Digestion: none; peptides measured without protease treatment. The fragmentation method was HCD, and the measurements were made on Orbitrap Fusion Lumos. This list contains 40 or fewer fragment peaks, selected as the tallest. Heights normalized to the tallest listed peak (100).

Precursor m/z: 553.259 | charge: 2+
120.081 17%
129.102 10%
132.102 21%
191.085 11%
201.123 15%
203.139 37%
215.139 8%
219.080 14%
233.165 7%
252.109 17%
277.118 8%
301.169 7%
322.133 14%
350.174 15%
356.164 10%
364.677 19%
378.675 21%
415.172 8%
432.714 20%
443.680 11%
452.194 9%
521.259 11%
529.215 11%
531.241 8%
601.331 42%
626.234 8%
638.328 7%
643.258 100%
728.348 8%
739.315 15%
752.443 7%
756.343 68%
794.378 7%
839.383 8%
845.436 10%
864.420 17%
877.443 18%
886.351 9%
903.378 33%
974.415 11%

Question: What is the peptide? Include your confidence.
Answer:
1. NHYNNIM[Oxidation]AL (0.99)

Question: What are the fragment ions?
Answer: y1 at 132.102 | int M[Oxidation]A-28 at 191.085 | y2 at 203.139 | int M[Oxidation]A at 219.080 | b2 at 252.109 | b5(2+) at 322.133 | y3 at 350.174 | b6(2+) at 378.675 | b3 at 415.172 | b7-17(2+) at 443.680 | b7(2+) at 452.194 | parent-64(2+) at 521.259 | b4 at 529.215 | b5-17 at 626.234 | b5 at 643.258 | a6 at 728.348 | b6-17 at 739.315 | b6 at 756.343 | b7-64 at 839.383 | b7-17 at 886.351 | b7 at 903.378 | b8 at 974.415